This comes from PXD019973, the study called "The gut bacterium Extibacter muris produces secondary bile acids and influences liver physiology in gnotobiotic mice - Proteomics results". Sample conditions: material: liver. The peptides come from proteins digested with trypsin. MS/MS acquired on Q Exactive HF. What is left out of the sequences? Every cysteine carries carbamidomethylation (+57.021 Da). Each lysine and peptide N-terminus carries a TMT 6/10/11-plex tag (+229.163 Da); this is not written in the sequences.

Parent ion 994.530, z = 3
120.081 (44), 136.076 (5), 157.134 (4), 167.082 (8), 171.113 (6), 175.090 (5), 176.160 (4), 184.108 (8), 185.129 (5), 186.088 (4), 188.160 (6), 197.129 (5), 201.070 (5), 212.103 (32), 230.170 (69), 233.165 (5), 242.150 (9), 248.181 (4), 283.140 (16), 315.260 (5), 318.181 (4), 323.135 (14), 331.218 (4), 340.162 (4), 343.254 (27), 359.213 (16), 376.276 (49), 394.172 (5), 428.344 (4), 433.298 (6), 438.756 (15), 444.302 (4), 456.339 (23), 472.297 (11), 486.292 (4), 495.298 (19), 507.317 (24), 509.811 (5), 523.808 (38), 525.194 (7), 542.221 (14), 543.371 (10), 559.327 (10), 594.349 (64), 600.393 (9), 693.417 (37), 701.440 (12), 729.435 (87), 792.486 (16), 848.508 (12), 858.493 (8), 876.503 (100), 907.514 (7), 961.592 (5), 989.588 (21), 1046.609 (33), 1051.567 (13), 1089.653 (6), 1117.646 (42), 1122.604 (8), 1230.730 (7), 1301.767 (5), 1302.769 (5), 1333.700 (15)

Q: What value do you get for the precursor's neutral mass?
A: Applying (m/z − 1.00728) × 3 yields 2980.568 Da.

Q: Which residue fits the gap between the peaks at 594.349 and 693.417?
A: The two peaks differ by 99.068; this matches valine (V), residue mass 99.068.

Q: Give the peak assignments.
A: 876.503 = b6; 729.435 = b5; 230.170 = tag ion; 594.349 = y3; 376.276 = y1; 120.081 = Imm-F; 1117.646 = b9; 693.417 = y4; 1046.609 = b8; 212.103 = int(PN); 343.254 = b1; 507.317 = y2; 456.339 = b2; 989.588 = b7; 792.486 = y5; 283.140 = int(PNA); 1333.700 = y11; 542.221 = int(PNAGSD); 1051.567 = y8; 848.508 = a6; 701.440 = a5; 543.371 = b3; 600.393 = b4; 242.150 = int(IGA); 858.493 = b6-H2O; 1122.604 = y9; 184.108 = int(PN-CO); 1230.730 = b10; 907.514 = y6; 1089.653 = a9; 171.113 = int(IG); 1302.769 = b11 isotope; 1301.767 = b11; 185.129 = int(AL); 315.260 = a1; 961.592 = a7; 186.088 = int(NA); 340.162 = int(PNAG); 157.134 = int(AL-CO); 428.344 = a2; 318.181 = int(FIG)

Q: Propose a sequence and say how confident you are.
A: LISGEFIGALAMSEPNAGSDVVSMK (99%)

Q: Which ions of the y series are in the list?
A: y1, y2, y3, y4, y5, y6, y8, y9 and y11.